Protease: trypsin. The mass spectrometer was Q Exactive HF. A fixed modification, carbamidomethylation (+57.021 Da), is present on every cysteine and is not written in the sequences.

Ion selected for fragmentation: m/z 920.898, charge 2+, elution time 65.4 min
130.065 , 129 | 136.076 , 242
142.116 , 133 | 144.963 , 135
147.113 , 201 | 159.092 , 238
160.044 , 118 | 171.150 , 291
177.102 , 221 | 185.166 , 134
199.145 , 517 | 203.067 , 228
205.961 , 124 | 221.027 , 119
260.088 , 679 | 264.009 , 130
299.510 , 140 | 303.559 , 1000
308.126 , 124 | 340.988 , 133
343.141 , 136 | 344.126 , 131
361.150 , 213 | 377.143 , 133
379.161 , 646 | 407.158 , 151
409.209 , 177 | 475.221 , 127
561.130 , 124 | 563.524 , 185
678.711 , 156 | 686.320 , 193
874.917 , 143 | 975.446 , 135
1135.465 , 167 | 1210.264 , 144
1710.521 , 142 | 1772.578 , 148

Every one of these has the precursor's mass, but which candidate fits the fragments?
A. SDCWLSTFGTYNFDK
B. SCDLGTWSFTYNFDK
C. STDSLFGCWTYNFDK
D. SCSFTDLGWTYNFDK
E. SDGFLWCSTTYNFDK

Answer E: SDGFLWCSTTYNFDK.

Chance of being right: 0.99
Peak annotations: 136.08 immonium Y, 147.11 y1+, 159.09 immonium W, 203.07 b2+, 260.09 b3+, 379.16 a4+, 407.16 b4+, 409.21 y3+, 686.32 y5+, 975.45 y8+, 1135.47 y9+